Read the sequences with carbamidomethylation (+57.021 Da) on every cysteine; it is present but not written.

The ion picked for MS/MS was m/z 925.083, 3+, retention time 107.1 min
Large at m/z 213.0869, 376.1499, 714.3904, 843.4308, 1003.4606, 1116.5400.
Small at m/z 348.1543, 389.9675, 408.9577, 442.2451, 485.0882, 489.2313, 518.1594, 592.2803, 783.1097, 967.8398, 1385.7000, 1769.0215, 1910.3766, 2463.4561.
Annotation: y(6)+ (714.39), y(7)+ +E (843.43), y(8)+ +C (1003.46), y(9)+ +L (1116.54), internal PD (213.09), internal PDY (376.15), internal PDYI (489.23)
Sequences that fit:
* YTNCGQTCIAPDYILCEPSIQNR, probability 60%
Precursor neutral mass: 2772.227 Da

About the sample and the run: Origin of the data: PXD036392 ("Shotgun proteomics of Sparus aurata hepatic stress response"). Sample organism: Sparus aurata. Digestion enzyme: trypsin. The instrument in this experiment was Q Exactive.